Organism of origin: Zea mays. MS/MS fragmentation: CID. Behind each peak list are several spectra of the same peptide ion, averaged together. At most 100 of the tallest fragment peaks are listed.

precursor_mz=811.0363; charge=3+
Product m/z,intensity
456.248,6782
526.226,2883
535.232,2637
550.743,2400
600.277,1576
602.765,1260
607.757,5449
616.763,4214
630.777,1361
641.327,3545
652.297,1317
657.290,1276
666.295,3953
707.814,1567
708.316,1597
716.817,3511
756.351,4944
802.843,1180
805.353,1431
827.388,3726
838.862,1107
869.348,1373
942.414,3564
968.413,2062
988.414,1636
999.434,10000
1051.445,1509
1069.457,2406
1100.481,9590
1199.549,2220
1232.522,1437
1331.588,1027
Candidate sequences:
- ATPGHTSGC[Carbamidomethyl]VTYVTGDADGQPSPR (near certain, 99%)
Formula: C100H155N31O38S | Monoisotopic mass: 2430.0870 Da | Backbone bonds with an ion: 12 of 23 | Order not fixed by the main ion series: A1-S7, G8-C9, G19-Q20, P21-R24
Peaks accounted for:
* 999.434 = y10
* 1100.481 = y11
* 456.248 = y4
* 607.757 = b12-H2O++
* 756.351 = y7
* 616.763 = b12++
* 666.295 = b13++
* 827.388 = y8
* 942.414 = y9
* 641.327 = y6
* 716.817 = b14++
* 526.226 = b11-H2O++
* 535.232 = b11++
* 1069.457 = b11
* 550.743 = y11++
* 1199.549 = y12
* 968.413 = b10
* 988.414 = b20++
* 708.316 = b14-H2O++ isotope
* 600.277 = y12++
* 707.814 = b14-H2O++
* 1051.445 = b11-H2O
* 1232.522 = b12
* 805.353 = p-NH3+++
* 869.348 = b9
* 652.297 = b7
* 657.290 = b13-H2O++
* 802.843 = b16++
* 1331.588 = b13